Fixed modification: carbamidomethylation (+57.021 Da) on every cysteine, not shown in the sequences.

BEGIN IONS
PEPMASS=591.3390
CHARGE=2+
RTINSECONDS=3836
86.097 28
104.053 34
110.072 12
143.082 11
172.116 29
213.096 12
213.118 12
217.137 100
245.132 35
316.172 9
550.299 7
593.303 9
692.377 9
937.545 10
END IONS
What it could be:
1) MLAAALEHVVK, probability 60%
2) something unlisted, probability 40%
Observed mass: 1180.663 Da
Annotated peaks: 86.097 Imm-L/I | 104.053 Imm-M | 110.072 Imm-H | 143.082 internal-AA | 217.137 a2 | 245.132 b2 | 316.172 b3 | 937.545 y9

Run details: The sample under study is from Microbacterium sp. LEw-1055. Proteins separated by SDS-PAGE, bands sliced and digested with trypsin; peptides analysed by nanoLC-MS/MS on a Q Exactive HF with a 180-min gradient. Recorded for this sample: strain: Viu22. Protein digestion was performed with trypsin. Source instrument: Q Exactive HF.